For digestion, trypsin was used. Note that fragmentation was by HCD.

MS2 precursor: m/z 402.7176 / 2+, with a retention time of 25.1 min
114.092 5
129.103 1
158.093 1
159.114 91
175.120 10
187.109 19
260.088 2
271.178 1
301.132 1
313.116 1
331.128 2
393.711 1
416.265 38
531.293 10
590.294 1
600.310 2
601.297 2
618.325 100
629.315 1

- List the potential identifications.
  SVSN(deam)GALR
Reliability: 99%

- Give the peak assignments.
  158.093 (y1-17), 159.114 (a2), 175.120 (y1), 187.109 (b2), 260.088 (internal-SN(deam)G), 271.178 (y2-17), 331.128 (internal-SN(deam)GA), 393.711 (precursor-18(2+)), 416.265 (y4), 531.293 (y5), 600.310 (y6-18), 601.297 (y6-17), 618.325 (y6)

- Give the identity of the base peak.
  The ion y6 accounts for m/z 618.325: the last 6 residues (SNGALR), charge 1+.

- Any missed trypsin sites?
  Zero.

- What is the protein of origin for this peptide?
  Tyrosine-protein phosphatase non-receptor type 14 (PTPN14, Q15678), residues 758 to 765.